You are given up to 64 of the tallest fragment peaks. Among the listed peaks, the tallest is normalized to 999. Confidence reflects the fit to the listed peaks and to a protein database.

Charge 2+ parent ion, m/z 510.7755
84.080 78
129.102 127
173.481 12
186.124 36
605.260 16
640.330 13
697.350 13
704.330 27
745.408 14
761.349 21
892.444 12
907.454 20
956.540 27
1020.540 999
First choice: KM(+15.99)AEEVGKL
Estimated probability: 90%
Modified residues: oxidation on M2
Elemental formula: C43H77N11O15S
Monoisotopic mass: 1019.5321 Da
Mass error: +4.2 ppm
Cleavages seen: 5 of 8
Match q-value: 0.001
Taxon: Homo sapiens
Assigned peaks:
84.080: imm(K-17)
605.260: b5
640.330: b6-64
697.350: b7-64
704.330: b6
745.408: y7
761.349: b7
892.444: y8
1020.540: prec

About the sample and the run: Taxon: Homo sapiens. The sample: run type: fraction series; strain: SK-N-MC expressing HLA-A*02:01; material: cells; health: Ewing sarcoma; treatment: untreated; extract: HLA class I peptides (bb7.2 immunoprecipitation); fraction: 5. Digestion: none; peptides measured without protease treatment. Measurements were performed with Orbitrap Fusion as the instrument.